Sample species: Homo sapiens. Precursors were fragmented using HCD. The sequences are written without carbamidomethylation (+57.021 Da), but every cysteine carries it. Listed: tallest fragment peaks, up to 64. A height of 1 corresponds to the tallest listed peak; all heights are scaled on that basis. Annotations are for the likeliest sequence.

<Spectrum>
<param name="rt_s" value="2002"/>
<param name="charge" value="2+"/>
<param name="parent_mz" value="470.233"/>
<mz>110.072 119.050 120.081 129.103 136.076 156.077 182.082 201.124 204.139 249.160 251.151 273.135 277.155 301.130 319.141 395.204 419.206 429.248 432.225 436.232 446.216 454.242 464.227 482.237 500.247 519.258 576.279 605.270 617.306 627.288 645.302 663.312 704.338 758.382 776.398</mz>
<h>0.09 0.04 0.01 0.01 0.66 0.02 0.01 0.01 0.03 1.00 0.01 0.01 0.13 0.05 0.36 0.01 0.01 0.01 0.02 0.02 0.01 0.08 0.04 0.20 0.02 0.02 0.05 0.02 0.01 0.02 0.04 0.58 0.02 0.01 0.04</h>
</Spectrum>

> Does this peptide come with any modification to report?
No, nothing to report.

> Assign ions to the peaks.
m/z 182.082: y1 +Y
m/z 319.141: y2 +H
m/z 432.225: y3 +I
m/z 519.258: y4 +S
m/z 576.279: y5 +G
m/z 663.312: y6 +S
m/z 776.398: y7 +I
m/z 277.155: b2 +YI
m/z 758.382: b7
m/z 301.130: y2-H2O
m/z 645.302: y6-H2O
m/z 249.160: a2
m/z 201.124: internal IS
m/z 251.151: internal IH
m/z 395.204: internal GSIH
m/z 110.072: imm(H)
m/z 136.076: imm(Y)

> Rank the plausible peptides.
1. YISGSIHY: 0.99

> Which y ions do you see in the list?
y1, y2, y3, y4, y5, y6 and y7.

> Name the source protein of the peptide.
Beta-galactosidase (GLB1, P16278), residues 50 to 57.